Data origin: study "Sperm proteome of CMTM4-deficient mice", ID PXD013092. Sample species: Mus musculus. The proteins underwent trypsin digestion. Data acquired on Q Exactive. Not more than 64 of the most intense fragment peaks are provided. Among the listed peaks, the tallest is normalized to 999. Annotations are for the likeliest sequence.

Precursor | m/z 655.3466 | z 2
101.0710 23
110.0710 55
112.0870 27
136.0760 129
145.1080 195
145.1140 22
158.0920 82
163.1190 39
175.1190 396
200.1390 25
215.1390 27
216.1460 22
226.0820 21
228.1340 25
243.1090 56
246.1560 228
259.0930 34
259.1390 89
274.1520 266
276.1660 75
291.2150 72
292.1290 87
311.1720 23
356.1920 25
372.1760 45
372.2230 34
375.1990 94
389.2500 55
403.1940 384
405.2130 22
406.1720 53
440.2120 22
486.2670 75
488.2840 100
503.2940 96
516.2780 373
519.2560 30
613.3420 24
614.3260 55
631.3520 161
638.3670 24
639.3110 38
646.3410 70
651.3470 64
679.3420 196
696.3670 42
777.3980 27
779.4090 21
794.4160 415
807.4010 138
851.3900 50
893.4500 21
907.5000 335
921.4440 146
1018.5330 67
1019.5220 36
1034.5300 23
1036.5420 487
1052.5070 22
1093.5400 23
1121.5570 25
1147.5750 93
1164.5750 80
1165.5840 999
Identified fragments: y1 (175.1190), y2 (276.1660), y3 (389.2500), y4 (503.2940), y5 (631.3520), y6 (794.4160), y7 (907.5000), y8 (1036.5420), b1 (274.1520), b2 (403.1940), b3 (516.2780), b4 (679.3420), b5 (807.4010), b6 (921.4440), b7 (1034.5300), y1-NH3 (158.0920), y2-NH3 (259.1390), y3-NH3 (372.2230), y4-NH3 (486.2670), y5-H2O (613.3420), y5-NH3 (614.3260), y8-H2O (1018.5330), y8-NH3 (1019.5220), a1 (246.1560), a2 (375.1990), a3 (488.2840), a4 (651.3470), a5 (779.4090), a6 (893.4500), parent-H2O(2+) (646.3410), NL-CO internal (200.1390), LT internal (215.1390), NL internal (228.1340), QN internal (243.1090), YQ internal (292.1290), QNL internal (356.1920), LYQ internal (405.2130), YQN internal (406.1720), LYQN internal (519.2560), Imm-Q (101.0710), Imm-R-NH3 (112.0870), Imm-Y (136.0760), whole tag (145.1080)
Proposed sequence: (+144.10)-EELYQNLTR
Confidence: almost certain, 99%
Other possibilities: none found
Modified residues: an iTRAQ 4-plex tag on the N-terminus | Formula: C54[13C]3H92N15[15N]O19 | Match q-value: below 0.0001 | Observed mass: 1308.679 Da | Stretches of unproven order: none